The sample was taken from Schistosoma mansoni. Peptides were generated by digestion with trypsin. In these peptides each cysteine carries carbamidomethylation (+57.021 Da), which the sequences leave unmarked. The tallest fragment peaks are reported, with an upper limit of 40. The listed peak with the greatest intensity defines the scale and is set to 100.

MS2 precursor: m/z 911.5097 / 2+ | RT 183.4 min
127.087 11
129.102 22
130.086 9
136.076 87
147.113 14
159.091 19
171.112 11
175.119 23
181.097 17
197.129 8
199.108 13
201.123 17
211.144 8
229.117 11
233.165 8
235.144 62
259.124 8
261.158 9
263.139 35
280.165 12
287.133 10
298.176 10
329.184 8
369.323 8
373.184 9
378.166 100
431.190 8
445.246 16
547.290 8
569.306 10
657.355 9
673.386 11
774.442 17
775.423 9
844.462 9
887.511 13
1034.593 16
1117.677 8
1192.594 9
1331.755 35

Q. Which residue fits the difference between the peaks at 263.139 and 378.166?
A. The two peaks differ by 115.027; this matches aspartate (D), residue mass 115.027.

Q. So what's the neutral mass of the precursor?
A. From (m/z − 1.00728) × 2 we get 1821.005 Da.

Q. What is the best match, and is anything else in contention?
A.
1. YVDLPTVFITNAVELK (0.90)

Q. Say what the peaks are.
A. 147.113 is y1, 673.386 is y6, 774.442 is y7, 887.511 is y8, 1034.593 is y9, 1331.755 is y12, 263.139 is b2, 378.166 is b3, 129.102 is y1-H2O, 130.086 is y1-NH3, 235.144 is a2, 171.112 is int AV, 181.097 is int PT-H2O, 199.108 is int PT, 201.123 is int TV, 211.144 is int LP, 229.117 is int DL, 233.165 is int FI-CO, 261.158 is int FI, 280.165 is int PTV-H2O, 287.133 is int TNA, 298.176 is int PTV, 329.184 is int ITN, 445.246 is int PTVF, 136.076 is immonium Y

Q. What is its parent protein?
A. Sulfhydryl oxidase (A0A5K4FC78), residues 522 to 537.

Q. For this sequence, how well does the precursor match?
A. We calculate m/z 911.5035, so the error is +6.8 ppm.

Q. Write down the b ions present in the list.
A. b2 and b3.